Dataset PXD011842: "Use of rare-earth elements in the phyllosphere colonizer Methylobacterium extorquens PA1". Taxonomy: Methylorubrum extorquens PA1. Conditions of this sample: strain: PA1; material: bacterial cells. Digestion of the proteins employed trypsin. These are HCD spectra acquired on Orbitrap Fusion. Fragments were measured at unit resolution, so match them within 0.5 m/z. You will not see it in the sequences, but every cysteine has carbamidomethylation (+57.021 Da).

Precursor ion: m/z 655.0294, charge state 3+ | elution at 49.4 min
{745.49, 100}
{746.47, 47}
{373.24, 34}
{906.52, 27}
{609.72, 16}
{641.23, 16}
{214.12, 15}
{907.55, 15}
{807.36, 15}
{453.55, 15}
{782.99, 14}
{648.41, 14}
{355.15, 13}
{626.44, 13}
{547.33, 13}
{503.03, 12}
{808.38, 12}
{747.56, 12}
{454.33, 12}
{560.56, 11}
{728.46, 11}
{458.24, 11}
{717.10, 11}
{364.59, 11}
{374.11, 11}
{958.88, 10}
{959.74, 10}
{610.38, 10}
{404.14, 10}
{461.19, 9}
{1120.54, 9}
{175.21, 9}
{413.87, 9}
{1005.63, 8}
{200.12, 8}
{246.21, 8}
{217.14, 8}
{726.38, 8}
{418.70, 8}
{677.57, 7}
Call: AQGQHTLAVVNVPTSTIAR [99%]
Modifications: none | Molecular formula: C84H143N27O27 | Calculated monoisotopic mass: 1962.0647 Da | Bonds covered: 10 of 18 | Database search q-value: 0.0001 | From protein: Glutamine--fructose-6-phosphate aminotransferase [isomerizing] (glmS, A0AAX3WDS7) | Location: 363-381 | Species: Methylorubrum extorquens | Neutral mass: 1962.066 Da
Annotated peaks:
ion	m/z
y(1)	175.21
y(2)	246.21
y(5)	547.33
y(6)	648.41
y(7)	745.49
y(7)(2+)	373.24
b(2)	200.12
b(8)	807.36
b(9)	906.52
b(10)	1005.63
b(11)(2+)	560.56
y(7)-17	728.46
y(7) 13C	746.47
b(9) 13C	907.55